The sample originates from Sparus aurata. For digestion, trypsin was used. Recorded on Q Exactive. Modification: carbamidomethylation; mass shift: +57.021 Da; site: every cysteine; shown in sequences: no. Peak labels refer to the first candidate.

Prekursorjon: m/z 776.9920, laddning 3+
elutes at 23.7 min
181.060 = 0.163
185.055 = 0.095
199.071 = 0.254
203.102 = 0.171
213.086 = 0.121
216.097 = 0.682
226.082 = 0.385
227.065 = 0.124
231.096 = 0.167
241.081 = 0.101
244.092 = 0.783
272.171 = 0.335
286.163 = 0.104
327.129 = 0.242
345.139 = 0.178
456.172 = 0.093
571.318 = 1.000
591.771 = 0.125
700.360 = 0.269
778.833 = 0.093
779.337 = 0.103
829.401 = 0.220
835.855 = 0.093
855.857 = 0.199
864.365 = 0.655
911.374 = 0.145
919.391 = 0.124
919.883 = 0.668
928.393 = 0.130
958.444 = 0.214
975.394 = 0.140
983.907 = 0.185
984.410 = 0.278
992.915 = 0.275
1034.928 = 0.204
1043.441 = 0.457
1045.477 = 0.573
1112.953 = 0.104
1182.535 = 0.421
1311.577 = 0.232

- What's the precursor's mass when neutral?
  2327.954 Da, where the mass equals 3 times (m/z − 1.00728).

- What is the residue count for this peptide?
  The peptide has 20 residues.

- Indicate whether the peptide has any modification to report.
  No modifications to list.

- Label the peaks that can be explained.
  - internal-TT, 203.102
- internal-ET-H2O, 213.086
- a2, 216.097
- b2-H2O, 226.082
- b2-NH3, 227.065
- internal-ET, 231.096
- b2, 244.092
- y2, 272.171
- y5++, 286.163
- b3-H2O, 327.129
- b3, 345.139
- b4-H2O, 456.172
- y5, 571.318
- y10++, 591.771
- y6, 700.360
- y13++, 778.833
- y13++ isotope, 779.337
- y7, 829.401
- y14++, 835.855
- y15-NH3++, 855.857
- y15++, 864.365
- y16-H2O++, 919.391
- y16-NH3++, 919.883
- y16++, 928.393
- y8, 958.444
- y17-H2O++, 983.907
- y17-NH3++, 984.410
- y17++, 992.915
- y18-NH3++, 1034.928
- y18++, 1043.441
- y9, 1045.477
- y10, 1182.535
- y11, 1311.577

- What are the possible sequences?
  1. NETEQGNNMEHSEEEPTTPR (confidence 99%)

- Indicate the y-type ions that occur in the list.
  y2, y5, y6, y7, y8, y9, y10, y11, y13, y14, y15, y16, y17 and y18.

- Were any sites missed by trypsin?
  No missed cleavages.

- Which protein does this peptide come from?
  Myosin tail domain-containing protein (LOC115593208, A0A671VMR5), residues 216 to 235.